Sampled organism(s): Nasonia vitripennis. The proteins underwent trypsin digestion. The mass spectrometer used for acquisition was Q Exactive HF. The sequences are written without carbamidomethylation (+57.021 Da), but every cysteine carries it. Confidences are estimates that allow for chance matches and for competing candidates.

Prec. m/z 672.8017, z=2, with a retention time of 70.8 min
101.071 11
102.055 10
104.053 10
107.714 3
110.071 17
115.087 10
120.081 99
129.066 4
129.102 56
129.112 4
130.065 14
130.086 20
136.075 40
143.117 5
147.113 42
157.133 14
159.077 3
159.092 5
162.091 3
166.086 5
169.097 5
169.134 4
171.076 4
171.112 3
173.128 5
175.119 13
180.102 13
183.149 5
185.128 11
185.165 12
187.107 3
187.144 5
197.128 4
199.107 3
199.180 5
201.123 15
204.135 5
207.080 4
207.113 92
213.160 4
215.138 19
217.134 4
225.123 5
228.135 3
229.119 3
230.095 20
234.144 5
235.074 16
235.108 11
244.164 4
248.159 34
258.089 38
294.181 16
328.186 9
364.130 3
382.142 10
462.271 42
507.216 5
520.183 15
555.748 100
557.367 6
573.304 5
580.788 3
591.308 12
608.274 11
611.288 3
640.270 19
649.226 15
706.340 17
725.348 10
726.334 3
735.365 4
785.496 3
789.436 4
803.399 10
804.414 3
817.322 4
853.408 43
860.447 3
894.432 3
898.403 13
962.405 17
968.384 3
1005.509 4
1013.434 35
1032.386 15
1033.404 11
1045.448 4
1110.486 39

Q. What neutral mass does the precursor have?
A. 1343.589 Da. Working: subtract the proton mass 1.00728 from the m/z, then multiply by 2.

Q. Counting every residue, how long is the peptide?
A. 11 amino acid residues.

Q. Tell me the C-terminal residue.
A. Lysine, K.

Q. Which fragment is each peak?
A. y1 +K at 147.113 | y2 +F at 294.181 | y4 +PA at 462.271 | y5 +E at 591.308 | y6 +D at 706.340 | y7 +F at 853.408 | y8 +C at 1013.434 | y8^2 at 507.216 | y9 +P at 1110.486 | y9^2 at 555.748 | b2 +SF at 235.108 | y1-18 at 129.102 | y1-17 at 130.086 | y5-18 at 573.304 | b9-18 at 1033.404 | a2 at 207.113 | internal PA at 169.097 | internal PC-28 at 230.095 | internal PC at 258.089 | internal PCFD at 520.183 | internal PCFDE at 649.226 | immonium E at 102.055 | immonium F at 120.081

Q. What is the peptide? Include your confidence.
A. SFPCFDEPAFK
Estimated confidence: 99%
Next best: none in contention

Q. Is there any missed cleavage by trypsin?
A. Missed cleavages: none.

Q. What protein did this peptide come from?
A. Aminopeptidase (A0A7M7TCR3), residues 218 to 228 (other genes whose proteins hold it: 1).

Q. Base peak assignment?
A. mz=555.748; ion=y9^2; description=the last 9 residues (PCFDEPAFK), charge 2+

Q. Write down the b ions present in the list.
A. b2.